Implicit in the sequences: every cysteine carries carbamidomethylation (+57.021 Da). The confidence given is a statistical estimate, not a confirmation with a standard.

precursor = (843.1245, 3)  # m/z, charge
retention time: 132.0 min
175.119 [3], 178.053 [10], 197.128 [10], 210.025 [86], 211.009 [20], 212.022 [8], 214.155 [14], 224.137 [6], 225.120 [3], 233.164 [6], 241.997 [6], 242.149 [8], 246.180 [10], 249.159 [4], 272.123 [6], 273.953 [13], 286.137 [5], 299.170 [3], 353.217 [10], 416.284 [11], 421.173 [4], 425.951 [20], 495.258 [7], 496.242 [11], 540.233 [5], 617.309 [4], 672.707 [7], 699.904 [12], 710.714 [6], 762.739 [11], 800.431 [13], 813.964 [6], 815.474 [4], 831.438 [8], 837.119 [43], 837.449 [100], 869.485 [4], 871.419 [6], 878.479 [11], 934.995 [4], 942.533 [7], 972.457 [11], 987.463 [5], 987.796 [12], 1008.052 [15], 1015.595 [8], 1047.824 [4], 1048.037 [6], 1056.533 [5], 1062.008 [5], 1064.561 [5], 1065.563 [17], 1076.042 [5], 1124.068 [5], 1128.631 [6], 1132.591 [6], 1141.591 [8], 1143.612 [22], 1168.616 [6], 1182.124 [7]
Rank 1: QLGVDMKELDQAALSIRQDGLVK
Assignment confidence: confident
Formula: C108H187N31O36S; Calculated mass: 2526.3476 Da; Precursor error: +1.6 ppm; Cleavages seen: 14 of 22; Species: Trypanosoma cruzi; Stretches of unproven order: L9-D10, Q11-L14, S15-I16, Q18-D19, G20-L21, V22-K23
Peak assignments: 214.155 -> a2, 224.137 -> b2-H2O, 225.120 -> b2-NH3, 242.149 -> b2, 246.180 -> y2, 272.123 -> int GVD, 286.137 -> int DGL, 299.170 -> b3, 416.284 -> y4, 495.258 -> b5-H2O, 496.242 -> b5-NH3, 699.904 -> y13++, 762.739 -> y21+++, 800.431 -> y22+++, 813.964 -> y15++, 815.474 -> y7, 837.119 -> prec-H2O+++, 837.449 -> prec-NH3+++, 869.485 -> y16-H2O++, 878.479 -> y16++, 934.995 -> b17++, 942.533 -> y17++, 1008.052 -> y18++, 1015.595 -> y9, 1048.037 -> b19-NH3++, 1056.533 -> b19++, 1065.563 -> y19++, 1076.042 -> b20-H2O++, 1132.591 -> b21-H2O++, 1141.591 -> b21++, 1143.612 -> y21++, 1182.124 -> b22-H2O++

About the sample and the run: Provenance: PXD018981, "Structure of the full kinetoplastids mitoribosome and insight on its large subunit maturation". Organisms in this study: Leishmania tarentolae and Trypanosoma cruzi cruzi. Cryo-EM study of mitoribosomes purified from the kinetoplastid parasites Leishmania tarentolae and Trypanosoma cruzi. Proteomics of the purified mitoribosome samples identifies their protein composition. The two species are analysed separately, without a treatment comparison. The peptides result from digestion with trypsin. Instrument: Q Exactive.